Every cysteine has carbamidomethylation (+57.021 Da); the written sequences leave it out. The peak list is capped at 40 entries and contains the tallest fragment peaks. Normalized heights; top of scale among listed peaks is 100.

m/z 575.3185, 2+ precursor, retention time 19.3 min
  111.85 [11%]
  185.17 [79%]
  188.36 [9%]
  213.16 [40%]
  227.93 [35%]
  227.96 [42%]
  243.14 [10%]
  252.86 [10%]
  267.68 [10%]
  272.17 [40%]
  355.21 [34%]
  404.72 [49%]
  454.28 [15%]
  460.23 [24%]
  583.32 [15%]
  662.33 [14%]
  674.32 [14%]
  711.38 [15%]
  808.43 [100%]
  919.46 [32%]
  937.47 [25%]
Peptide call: VIEPQEVHAK [99%]
Monoisotopic mass: 1148.6190 Da
Mass error: +3.0 ppm
Share of listed intensity explained: 73%
Cleavages seen: 6 of 9
Measured neutral mass: 1148.622 Da
Residues the ladder does not order: V1-I2, H8-K10
What each peak is: 355.21 = y3+, 454.28 = y4+, 583.32 = y5+, 711.38 = y6+, 808.43 = y7+, 404.72 = y7++, 937.47 = y8+, 213.16 = b2+, 919.46 = y8-H2O+, 460.23 = y8-H2O++, 185.17 = a2+, 243.14 = IE internal, 662.33 = PQEVHA internal

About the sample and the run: The study's record names Mus musculus and Heterocephalus glaber. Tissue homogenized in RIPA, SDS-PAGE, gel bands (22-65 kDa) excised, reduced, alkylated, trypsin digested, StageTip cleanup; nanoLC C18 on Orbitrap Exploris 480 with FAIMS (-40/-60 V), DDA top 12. The sample: extract: in-gel tryptic digest. The proteins had been digested by trypsin. The mass spectrometer used was Orbitrap Exploris 480, with HCD as the fragmentation method.